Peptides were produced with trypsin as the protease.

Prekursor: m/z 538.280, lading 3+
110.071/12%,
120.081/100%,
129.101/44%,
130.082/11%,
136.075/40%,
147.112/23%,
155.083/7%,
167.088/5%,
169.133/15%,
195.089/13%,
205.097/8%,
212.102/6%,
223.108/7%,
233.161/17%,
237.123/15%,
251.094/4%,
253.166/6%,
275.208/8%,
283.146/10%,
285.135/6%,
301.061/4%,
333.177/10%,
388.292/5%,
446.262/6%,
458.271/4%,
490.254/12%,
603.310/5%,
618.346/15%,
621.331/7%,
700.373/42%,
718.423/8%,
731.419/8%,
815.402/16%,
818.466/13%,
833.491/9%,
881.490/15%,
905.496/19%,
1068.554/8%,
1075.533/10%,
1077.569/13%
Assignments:
147.112,y1
275.208,y2
388.292,y3
618.346,y5
818.466,y7
905.496,y8
1068.554,y9
205.097,b2
129.101,y1-18
155.083,int. GP
212.102,int. GGP
120.081,imm. F
136.075,imm. Y
Peptide candidates:
#1 FGGPVSYSSIDDIKK (high, 99%)
Modifications: none | Intensity explained: 51% | Precursor neutral mass: 1611.818 Da | Order not shown by the fragments: F1-G2, G3-S6, S9-I10